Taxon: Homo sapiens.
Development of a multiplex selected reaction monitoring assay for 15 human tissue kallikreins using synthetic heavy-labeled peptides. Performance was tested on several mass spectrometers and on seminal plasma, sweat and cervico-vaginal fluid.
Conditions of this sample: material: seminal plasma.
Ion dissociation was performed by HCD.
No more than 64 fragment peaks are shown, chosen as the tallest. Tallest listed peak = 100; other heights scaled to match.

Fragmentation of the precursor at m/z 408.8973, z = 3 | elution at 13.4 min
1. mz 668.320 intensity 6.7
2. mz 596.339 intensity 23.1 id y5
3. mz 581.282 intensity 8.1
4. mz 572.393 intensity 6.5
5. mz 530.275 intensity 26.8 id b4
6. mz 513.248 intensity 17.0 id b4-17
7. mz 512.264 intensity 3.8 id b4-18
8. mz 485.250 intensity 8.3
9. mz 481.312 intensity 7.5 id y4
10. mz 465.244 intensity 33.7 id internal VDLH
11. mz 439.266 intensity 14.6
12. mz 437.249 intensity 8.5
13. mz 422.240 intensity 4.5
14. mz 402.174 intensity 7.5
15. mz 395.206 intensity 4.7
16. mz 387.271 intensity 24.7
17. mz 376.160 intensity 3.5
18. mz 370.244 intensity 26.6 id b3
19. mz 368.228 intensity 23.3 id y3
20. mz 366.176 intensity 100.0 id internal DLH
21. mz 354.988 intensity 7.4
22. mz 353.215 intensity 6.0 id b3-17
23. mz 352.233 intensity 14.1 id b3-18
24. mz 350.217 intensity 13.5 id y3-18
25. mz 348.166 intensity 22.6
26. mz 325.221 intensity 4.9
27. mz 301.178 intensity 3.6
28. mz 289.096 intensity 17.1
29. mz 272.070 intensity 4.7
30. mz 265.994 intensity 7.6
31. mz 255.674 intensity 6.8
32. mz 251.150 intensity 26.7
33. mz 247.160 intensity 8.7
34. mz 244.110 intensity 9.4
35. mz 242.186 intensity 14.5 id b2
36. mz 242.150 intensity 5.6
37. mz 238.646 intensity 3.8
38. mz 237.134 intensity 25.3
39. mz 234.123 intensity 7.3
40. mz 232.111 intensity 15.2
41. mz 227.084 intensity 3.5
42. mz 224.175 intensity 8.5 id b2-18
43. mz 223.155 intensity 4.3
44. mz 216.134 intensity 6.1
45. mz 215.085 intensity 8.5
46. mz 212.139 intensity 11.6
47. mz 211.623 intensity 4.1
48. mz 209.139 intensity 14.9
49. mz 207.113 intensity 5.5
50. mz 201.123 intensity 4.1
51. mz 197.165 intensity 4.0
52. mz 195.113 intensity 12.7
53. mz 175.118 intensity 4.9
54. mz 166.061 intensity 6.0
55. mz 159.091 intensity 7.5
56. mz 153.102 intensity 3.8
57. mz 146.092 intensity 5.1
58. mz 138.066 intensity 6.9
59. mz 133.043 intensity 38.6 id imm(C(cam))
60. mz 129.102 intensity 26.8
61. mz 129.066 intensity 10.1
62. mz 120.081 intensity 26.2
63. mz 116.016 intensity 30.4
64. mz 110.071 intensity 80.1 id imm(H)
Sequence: KLQC(cam)VDLHVI, 99%
Precursor error: +0.4 ppm
Matched intensity: 48%
Backbone bonds with an ion: 6 of 9